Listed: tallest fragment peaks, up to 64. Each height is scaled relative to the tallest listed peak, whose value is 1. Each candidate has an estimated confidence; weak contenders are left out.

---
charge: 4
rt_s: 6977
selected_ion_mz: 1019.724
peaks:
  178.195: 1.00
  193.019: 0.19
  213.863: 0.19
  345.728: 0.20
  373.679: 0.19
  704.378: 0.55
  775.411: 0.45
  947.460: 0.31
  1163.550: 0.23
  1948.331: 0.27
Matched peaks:
mz,ion
704.378,y6
775.411,y7 +A
947.460,y9 +GD
1163.550,y11 +SE
Proposed peptide: LSHSPQPPSLGDPVEHLSETSADSLEAMSEGDAPTPFSR
Estimated probability: 60%
Other candidates: something else - 40%
Neutral mass: 4074.867 Da

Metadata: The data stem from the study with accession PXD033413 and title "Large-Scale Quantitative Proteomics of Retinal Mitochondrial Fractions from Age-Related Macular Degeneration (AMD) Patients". The sample was taken from Homo sapiens. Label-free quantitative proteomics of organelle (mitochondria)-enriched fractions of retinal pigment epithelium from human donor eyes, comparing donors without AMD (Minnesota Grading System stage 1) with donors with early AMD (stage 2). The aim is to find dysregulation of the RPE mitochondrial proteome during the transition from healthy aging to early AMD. Digestion enzyme: trypsin. The data come from Orbitrap Fusion Lumos.